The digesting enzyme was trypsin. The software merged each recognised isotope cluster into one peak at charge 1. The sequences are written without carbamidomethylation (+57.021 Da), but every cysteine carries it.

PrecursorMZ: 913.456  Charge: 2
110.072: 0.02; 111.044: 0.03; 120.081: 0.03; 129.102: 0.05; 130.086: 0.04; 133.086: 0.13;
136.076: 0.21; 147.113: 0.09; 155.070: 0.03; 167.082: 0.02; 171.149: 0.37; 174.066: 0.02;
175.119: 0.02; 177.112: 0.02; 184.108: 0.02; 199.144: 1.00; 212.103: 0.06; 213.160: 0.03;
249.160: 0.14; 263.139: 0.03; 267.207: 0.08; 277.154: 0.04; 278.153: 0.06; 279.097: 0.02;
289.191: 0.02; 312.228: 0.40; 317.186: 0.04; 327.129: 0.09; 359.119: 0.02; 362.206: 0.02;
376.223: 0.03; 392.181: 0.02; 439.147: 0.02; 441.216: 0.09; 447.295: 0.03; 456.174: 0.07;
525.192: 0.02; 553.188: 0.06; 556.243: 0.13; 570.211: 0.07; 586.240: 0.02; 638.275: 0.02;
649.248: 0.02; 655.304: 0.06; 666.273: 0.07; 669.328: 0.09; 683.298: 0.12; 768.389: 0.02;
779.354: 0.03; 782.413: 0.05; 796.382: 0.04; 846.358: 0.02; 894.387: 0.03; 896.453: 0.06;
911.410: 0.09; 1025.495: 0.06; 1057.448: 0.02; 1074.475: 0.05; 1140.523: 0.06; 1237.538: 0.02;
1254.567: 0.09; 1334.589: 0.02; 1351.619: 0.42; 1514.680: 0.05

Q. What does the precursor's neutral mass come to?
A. Multiplying (m/z − 1.00728) by 2 gives a neutral mass of 1824.897 Da.

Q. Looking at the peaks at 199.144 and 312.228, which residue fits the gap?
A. The separation is 113.084, consistent with leucine or isoleucine (L/I) at residue mass 113.084.

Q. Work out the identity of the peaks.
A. 147.113 y(1), 278.153 y(2), 441.216 y(3), 556.243 y(4), 669.328 y(5), 782.413 y(6), 896.453 y(7), 1025.495 y(8), 1140.523 y(9), 1254.567 y(10), 1351.619 y(11), 1514.680 y(12), 199.144 b(2), 312.228 b(3), 129.102 y(1)-H2O, 130.086 y(1)-NH3, 1237.538 y(10)-NH3, 1334.589 y(11)-NH3, 171.149 a(2), 184.108 int PN-CO, 212.103 int PN, 213.160 int VL, 249.160 int LY-CO, 277.154 int LY, 279.097 int DY, 327.129 int PND, 359.119 int NDE, 376.223 int VLY, 392.181 int IDY, 456.174 int PNDE, 570.211 int PNDEN, 683.298 int PNDENL, 136.076 Y immonium

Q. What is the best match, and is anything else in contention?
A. VVLYPNDENLIDYMK (confidence 99%)

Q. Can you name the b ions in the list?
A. b2 and b3.